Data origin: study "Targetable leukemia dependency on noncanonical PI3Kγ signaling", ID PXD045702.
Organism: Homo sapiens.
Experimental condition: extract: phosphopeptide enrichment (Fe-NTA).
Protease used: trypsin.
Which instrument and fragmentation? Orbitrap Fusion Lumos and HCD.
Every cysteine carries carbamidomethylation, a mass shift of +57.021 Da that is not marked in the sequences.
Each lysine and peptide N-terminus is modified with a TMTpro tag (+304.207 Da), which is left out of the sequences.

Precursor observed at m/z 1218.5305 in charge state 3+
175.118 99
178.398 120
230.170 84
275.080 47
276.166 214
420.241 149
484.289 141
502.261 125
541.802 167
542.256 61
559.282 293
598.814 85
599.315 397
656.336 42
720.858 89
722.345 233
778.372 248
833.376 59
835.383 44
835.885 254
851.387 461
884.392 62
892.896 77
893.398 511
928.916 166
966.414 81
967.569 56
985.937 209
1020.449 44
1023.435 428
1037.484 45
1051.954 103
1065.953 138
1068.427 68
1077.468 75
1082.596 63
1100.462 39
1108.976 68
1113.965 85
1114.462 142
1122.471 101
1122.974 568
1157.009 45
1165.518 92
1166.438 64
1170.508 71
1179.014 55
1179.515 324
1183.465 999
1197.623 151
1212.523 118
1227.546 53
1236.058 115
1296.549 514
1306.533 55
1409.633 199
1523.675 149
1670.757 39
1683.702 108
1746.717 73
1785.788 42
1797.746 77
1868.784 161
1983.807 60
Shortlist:
  DKDDDGGEDDDANCNLICGDEYGPETR [0.99]
Mods: only the fixed ones; Calculated monoisotopic mass: 3652.5663 Da; Precursor error: +0.9 ppm; Intensity explained: 87%; Cleavages seen: 23 of 26; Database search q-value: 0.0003; Source protein: ATP-dependent RNA helicase A (DHX9, Q08211); Position in protein: 595-621; Protein's organism: Homo sapiens; Measured neutral mass: 3652.570 Da; Stretches of unproven order: K2-D3, P24-E25
Fragment ions:
- 175.118: y1
- 276.166: y2
- 502.261: y4
- 559.282: y5
- 722.345: y6
- 851.387: y7
- 966.414: y8
- 1023.435: y9
- 1183.465: y10
- 1296.549: y11
- 1409.633: y12
- 1523.675: y13
- 1683.702: y14
- 1797.746: y15
- 1868.784: y16
- 1983.807: y17
- 420.241: b1
- 967.569: b3
- 484.289: b3^2+
- 1082.596: b4
- 541.802: b4^2+
- 1197.623: b5
- 599.315: b5^2+
- 656.336: b7^2+
- 720.858: b8^2+
- 778.372: b9^2+
- 1670.757: b10
- 835.885: b10^2+
- 1785.788: b11
- 893.398: b11^2+
- 928.916: b12^2+
- 985.937: b13^2+
- 1065.953: b14^2+
- 1122.974: b15^2+
- 1179.515: b16^2+
- 1236.058: b17^2+
- 542.256: y5-17
- 833.376: y7-18
- 1166.438: y10-17
- 884.392: b11-18^2+
- 1113.965: b15-18^2+
- 1114.462: b15-17^2+
- 1170.508: b16-18^2+
- 1227.546: b17-17^2+
- 1212.523: precursor-18^3+
- 275.080: int(NC)